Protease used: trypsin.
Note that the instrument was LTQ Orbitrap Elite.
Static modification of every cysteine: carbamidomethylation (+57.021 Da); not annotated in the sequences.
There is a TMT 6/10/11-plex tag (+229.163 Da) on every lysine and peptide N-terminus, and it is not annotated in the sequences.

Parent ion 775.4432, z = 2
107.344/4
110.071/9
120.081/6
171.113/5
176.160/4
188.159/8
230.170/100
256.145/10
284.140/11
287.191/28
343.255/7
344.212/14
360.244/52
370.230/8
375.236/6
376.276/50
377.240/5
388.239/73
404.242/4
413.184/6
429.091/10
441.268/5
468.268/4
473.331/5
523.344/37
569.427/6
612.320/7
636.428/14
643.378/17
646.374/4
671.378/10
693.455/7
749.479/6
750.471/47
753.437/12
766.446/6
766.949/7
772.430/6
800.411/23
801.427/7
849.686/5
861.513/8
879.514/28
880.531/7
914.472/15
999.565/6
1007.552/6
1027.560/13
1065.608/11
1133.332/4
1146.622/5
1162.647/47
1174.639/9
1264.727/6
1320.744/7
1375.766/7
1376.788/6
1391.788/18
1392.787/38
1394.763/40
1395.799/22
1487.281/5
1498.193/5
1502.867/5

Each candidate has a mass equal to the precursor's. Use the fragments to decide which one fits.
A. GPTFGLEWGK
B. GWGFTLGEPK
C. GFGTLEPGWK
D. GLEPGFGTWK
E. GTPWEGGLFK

E, sequence GTPWEGGLFK. Compare the matched b and y ions: 4 for A, 3 for B, 2 for C, 2 for D and 11 for E.

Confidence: 99%
Ion assignments: 376.276: y(1) +K | 523.344: y(2) +F | 636.428: y(3) +L | 693.455: y(4) +G | 750.471: y(5) +G | 879.514: y(6) +E | 1162.647: y(8) +PW | 287.191: b(1) +G | 388.239: b(2) +T | 671.378: b(4) +PW | 800.411: b(5) +E | 370.230: b(2)-H2O | 360.244: a(2) | 643.378: a(4) | 171.113: int GL | 256.145: int PW-CO | 284.140: int PW | 413.184: int PWE | 120.081: immonium F | 230.170: intact tag